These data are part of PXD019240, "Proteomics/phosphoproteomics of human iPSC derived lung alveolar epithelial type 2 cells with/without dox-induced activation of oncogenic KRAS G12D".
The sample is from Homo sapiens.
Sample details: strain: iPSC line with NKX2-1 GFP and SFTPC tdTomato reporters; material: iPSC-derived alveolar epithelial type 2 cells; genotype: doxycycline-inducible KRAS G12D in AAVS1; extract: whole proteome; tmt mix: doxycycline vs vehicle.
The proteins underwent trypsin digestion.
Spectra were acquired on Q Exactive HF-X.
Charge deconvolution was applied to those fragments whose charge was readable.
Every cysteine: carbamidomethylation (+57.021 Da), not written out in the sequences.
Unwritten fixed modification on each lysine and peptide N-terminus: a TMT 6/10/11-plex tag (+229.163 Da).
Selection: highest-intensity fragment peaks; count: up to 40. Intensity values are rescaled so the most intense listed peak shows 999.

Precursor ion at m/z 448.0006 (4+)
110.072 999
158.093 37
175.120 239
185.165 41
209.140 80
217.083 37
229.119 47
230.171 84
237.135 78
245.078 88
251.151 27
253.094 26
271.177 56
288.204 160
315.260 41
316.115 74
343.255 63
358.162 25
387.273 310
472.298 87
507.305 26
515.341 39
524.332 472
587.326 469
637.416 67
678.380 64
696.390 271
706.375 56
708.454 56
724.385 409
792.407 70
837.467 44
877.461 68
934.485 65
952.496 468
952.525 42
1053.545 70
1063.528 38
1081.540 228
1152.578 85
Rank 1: IEDHLDEAIHVLR (confident, 99%)
Calculated mass: 1787.9733 Da
Precursor error: +0.0 ppm
Cleavages seen: 12 of 12
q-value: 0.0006
Precursor neutral mass: 1787.973 Da
Residues the ladder does not order: none
Matched peaks: 110.07 immonium H, 524.33 y4+, 587.33 b3+, 952.50 b6+, 724.39 b4+, 387.27 y3+, 696.39 a4+, 175.12 y1+, 1081.54 b7+, 288.20 y2+, 245.08 internal ED, 472.30 b2+, 1152.58 b8+, 230.17 cleaved tag, 209.14 internal HV-CO, 237.14 internal HV, 316.12 internal DEA, 1053.55 a7+, 637.42 y5+, 934.49 b6-H2O+, 343.26 b1+, 708.45 y6+, 271.18 y2-NH3+, 706.38 b4-H2O+, 229.12 internal LD, 837.47 b5+, 952.53 y8+, 315.26 a1+, 1063.53 b7-H2O+, 217.08 internal ED-CO, 158.09 y1-NH3+, 251.15 internal HL, 507.31 y4-NH3+, 253.09 internal DH, 358.16 internal LDE